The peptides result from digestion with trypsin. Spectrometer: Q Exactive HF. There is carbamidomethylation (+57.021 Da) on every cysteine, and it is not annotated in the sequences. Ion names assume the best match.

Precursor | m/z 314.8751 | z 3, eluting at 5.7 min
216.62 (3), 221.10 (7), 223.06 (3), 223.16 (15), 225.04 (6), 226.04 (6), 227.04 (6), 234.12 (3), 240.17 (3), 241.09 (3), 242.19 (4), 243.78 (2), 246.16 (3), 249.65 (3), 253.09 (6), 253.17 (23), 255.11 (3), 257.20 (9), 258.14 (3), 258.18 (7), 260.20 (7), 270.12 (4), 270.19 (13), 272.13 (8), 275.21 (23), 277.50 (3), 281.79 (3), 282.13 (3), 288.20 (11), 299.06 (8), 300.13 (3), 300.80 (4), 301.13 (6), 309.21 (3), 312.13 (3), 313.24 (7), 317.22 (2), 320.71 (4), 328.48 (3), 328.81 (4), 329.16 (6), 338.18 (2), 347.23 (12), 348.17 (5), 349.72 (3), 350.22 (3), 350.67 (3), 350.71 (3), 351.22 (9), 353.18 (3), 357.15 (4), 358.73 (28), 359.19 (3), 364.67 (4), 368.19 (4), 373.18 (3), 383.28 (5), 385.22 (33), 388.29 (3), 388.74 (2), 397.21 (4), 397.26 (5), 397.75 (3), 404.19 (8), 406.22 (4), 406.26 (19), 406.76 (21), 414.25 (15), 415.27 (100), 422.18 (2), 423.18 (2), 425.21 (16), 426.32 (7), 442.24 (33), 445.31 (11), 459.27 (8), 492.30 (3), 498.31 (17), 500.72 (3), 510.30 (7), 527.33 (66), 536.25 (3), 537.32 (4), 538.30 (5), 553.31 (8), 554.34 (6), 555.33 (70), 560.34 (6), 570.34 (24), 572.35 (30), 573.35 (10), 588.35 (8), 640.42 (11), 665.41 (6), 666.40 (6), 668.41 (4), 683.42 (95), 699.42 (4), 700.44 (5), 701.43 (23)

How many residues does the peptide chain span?
Residues: 8.

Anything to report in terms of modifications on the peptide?
Modifications to report: none.

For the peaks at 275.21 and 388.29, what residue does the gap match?
Gap of 113.08 observed, consistent with residue mass 113.08 for leucine or isoleucine (L/I).

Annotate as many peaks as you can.
| m/z | ion |
|---|---|
| 223.16 | y4²⁺ |
| 249.65 | b4²⁺ |
| 257.20 | y2-H2O |
| 258.18 | y2-NH3 |
| 275.21 | y2 |
| 329.16 | int RDG |
| 349.72 | y6-H2O²⁺ |
| 358.73 | y6²⁺ |
| 383.28 | b3 |
| 385.22 | int IRD |
| 388.29 | y3 |
| 406.26 | y7-H2O²⁺ |
| 415.27 | y7²⁺ |
| 442.24 | int IRDG |
| 445.31 | y4 |
| 498.31 | b4 |
| 527.33 | a5 |
| 537.32 | b5-H2O |
| 538.30 | b5-NH3 |
| 555.33 | b5 |
| 560.34 | y5 |
| 640.42 | a6 |
| 668.41 | b6 |
| 699.42 | y6-NH3 |

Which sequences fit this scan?
LIRDGIKK
Certainty: confident, 99%
Close rivals: nothing close

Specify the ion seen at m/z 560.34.
The peak at m/z 560.34 belongs to y5, i.e. the last 5 residues (DGIKK), charge 1+.